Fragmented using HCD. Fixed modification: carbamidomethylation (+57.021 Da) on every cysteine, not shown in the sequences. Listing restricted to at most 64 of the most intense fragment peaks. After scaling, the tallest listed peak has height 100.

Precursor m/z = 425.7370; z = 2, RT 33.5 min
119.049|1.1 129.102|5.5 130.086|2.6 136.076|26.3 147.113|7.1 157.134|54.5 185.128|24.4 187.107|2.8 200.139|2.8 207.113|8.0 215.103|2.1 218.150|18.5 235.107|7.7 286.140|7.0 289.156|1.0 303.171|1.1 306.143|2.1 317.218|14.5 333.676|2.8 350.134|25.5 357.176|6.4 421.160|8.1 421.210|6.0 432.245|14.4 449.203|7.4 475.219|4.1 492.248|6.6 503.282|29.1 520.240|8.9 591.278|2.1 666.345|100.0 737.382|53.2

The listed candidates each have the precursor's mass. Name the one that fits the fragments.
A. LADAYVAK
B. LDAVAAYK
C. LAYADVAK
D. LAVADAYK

Pick C, LAYADVAK. b and y ion matches: 7 for A, 2 for B, 9 for C and 5 for D.

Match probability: 99%
Peak assignments: 129.102 = y1-H2O+; 130.086 = y1-NH3+; 136.076 = imm Y; 147.113 = y1+; 157.134 = a2+; 185.128 = b2+; 187.107 = internal DV-CO; 200.139 = y2-H2O+; 207.113 = internal AY-CO; 215.103 = internal DV; 218.150 = y2+; 235.107 = internal AY; 286.140 = internal ADV; 306.143 = internal AYA; 317.218 = y3+; 333.676 = y6++; 350.134 = internal YAD; 357.176 = internal ADVA; 432.245 = y4+; 449.203 = internal YADV; 503.282 = y5+; 666.345 = y6+; 737.382 = y7+